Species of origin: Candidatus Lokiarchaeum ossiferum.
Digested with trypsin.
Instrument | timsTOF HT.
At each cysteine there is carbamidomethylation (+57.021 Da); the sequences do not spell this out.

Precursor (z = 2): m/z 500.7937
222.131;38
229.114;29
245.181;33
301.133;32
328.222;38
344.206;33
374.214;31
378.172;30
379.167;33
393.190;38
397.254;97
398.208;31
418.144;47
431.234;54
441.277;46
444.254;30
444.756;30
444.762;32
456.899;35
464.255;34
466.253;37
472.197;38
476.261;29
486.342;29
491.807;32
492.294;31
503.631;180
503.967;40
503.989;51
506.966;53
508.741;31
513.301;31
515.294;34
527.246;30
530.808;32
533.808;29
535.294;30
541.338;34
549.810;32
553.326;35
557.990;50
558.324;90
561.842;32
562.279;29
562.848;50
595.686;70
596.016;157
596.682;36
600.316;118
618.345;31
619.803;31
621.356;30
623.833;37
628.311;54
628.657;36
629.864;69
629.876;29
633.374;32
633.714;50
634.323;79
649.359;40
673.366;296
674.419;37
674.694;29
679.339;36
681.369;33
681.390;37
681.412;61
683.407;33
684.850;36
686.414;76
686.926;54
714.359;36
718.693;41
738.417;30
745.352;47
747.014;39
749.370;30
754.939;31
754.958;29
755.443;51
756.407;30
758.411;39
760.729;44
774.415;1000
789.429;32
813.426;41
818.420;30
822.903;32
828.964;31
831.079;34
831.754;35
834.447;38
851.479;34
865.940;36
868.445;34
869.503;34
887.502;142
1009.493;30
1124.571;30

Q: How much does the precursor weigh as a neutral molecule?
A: 999.573 Da, from (m/z − 1.00728) × 2.

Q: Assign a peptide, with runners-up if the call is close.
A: LLTFELHK, probability 85%

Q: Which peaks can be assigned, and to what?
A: b3 328.22, y3 397.25, y7++ 444.25, y7++ isotope 444.76, y5 673.37, y6-H2O 756.41, y6 774.42, y7-H2O 869.50, y7 887.50

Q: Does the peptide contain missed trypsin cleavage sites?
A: No missed sites.

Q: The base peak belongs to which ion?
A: Ion: y6. m/z: 774.415. Corresponds to the last 6 residues (TFELHK), charge 1+.

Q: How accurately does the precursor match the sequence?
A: The calculated m/z is 500.7949, so the error is -2.5 ppm.